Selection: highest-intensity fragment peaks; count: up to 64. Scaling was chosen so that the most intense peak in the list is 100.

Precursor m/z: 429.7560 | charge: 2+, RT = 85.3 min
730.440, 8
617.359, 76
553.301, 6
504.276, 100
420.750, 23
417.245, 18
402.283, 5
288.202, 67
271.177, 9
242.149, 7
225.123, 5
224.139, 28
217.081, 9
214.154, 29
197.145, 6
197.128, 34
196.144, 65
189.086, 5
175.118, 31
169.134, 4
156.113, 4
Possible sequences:
- QLISEIR: near certain
Mods: none; Mass error: +0.4 ppm; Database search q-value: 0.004; Neutral mass: 857.497 Da; Order not shown by the fragments: none
Peak labels: 175.118 y1 | 189.086 int. SE-CO | 214.154 a2 | 217.081 int. SE | 224.139 b2-H2O | 225.123 b2-NH3 | 242.149 b2 | 271.177 y2-NH3 | 288.202 y2 | 417.245 y3 | 420.750 prec-H2O++ | 504.276 y4 | 553.301 b5-H2O | 617.359 y5 | 730.440 y6

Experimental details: Proteins were proteolysed with trypsin. Instrument used: Q Exactive HF.